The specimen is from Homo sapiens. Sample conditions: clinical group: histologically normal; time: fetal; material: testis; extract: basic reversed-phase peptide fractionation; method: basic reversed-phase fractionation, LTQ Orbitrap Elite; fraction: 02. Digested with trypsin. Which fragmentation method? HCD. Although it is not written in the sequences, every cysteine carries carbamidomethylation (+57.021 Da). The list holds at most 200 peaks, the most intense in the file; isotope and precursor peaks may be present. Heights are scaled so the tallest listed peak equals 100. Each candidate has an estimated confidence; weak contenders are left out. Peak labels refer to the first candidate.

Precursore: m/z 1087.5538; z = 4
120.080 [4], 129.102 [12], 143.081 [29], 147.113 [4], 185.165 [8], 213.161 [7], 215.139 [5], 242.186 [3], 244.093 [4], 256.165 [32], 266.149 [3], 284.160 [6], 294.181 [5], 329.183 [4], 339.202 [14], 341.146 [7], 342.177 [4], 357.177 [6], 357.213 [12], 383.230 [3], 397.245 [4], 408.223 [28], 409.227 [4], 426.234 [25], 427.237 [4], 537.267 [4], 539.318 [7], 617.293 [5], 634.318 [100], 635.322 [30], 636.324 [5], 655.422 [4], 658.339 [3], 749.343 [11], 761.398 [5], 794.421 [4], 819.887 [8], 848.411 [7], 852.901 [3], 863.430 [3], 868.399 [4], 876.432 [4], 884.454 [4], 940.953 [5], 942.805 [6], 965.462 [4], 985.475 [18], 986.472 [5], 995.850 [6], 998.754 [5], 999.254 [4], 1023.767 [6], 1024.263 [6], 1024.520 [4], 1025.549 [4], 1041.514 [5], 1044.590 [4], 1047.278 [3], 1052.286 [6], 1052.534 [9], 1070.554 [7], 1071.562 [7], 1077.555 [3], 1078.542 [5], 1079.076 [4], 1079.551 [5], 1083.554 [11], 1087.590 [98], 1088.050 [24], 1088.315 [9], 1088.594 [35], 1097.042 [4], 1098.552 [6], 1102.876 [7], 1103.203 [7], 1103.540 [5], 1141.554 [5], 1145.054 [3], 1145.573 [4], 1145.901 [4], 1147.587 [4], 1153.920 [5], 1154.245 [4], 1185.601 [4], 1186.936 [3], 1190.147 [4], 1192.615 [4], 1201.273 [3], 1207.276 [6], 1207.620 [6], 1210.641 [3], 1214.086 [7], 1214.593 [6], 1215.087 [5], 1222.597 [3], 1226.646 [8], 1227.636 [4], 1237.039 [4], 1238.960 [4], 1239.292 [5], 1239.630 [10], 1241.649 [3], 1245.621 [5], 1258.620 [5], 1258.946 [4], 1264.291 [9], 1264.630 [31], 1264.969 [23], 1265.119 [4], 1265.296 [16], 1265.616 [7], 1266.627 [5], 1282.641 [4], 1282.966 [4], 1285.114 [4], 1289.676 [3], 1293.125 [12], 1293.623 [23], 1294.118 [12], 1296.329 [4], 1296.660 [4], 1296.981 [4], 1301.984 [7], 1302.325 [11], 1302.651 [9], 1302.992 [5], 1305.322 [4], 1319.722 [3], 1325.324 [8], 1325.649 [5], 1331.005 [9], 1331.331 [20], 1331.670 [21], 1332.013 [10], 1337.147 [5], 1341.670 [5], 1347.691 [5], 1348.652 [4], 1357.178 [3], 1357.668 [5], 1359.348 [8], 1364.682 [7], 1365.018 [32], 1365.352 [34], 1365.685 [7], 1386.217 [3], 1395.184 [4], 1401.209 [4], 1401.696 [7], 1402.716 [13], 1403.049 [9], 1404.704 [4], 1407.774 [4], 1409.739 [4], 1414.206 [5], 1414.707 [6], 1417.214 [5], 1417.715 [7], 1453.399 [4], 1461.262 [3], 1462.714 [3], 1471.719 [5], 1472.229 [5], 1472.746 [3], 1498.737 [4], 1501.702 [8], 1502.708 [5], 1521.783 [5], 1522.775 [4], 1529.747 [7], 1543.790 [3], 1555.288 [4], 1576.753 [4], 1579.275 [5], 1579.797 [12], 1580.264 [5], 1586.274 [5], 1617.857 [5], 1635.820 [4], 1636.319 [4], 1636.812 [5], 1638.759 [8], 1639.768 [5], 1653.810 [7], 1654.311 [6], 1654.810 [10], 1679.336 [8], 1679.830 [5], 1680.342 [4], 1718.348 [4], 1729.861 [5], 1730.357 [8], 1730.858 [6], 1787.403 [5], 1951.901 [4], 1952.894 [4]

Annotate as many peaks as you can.
634.318  y5
1365.352  y36(3+) 13C2
256.165  b2
1365.018  y36(3+) 13C
1264.630  y21(2+)
635.322  y5 13C
143.081  b1
408.223  y3
426.234  b4-18
1293.623  y22(2+) 13C
1331.670  y35(3+) 13C2
1331.331  y35(3+) 13C
985.475  y8
339.202  b3-18
1293.125  y22(2+)
129.102  y1-18
357.213  b3
1294.118  y22(2+) 13C2
749.343  y6
1302.325  y34(3+) 13C
1654.810  y28(2+) 13C2
1332.013  y35(3+) 13C3
1264.291  y33(3+)
1331.005  y35(3+)
1302.651  y34(3+) 13C2
1638.759  y13
1501.702  y12
819.887  y13(2+)
1226.646  y10
848.411  y7
1653.810  y28(2+)
1103.203  y28(3+) 13C
1364.682  y36(3+)
539.318  b5-18
1102.876  y28(3+)
341.146  int. PEN
1214.086  y20(2+)
1301.984  y34(3+)
1365.685  y36(3+) 13C3
1654.311  y28(2+) 13C
1098.552  y9
1214.593  y20(2+) 13C
1023.767  y36(4+)
942.805  y24(3+)
357.177  int. LGDA
1521.783  b14
617.293  y5-17
1502.708  y12 13C
1617.857  b15-17
986.472  y8 13C
215.139  int. LT
1103.540  y28(3+) 13C2
761.398  b14(2+)
940.953  y15(2+)
636.324  y5 13C2
1215.087  y20(2+) 13C2
1302.992  y34(3+) 13C3
1341.670  y11
294.181  y2
1639.768  y13 13C
409.227  y3 13C
1348.652  y23-17(2+)
244.093  int. EN
1522.775  b14 13C
1145.901  y29(3+) 13C
427.237  b4-18 13C
147.113  y1
876.432  y14(2+)
1025.549  b19-18(2+)
120.080  immonium F
1145.573  y29(3+)
1576.753  y27-17(2+)
1404.704  y24-18(2+)
329.183  int. QLS
537.267  y4
1357.178  y23(2+)
242.186  int. IK
1289.676  b24-18(2+)
1462.714  y25-17(2+)

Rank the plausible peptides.
[Carbamyl]-VLTSLGDAIKHLDDLKGTFAQLSELHCDKLHVDPENFK
Probability correct: 0.99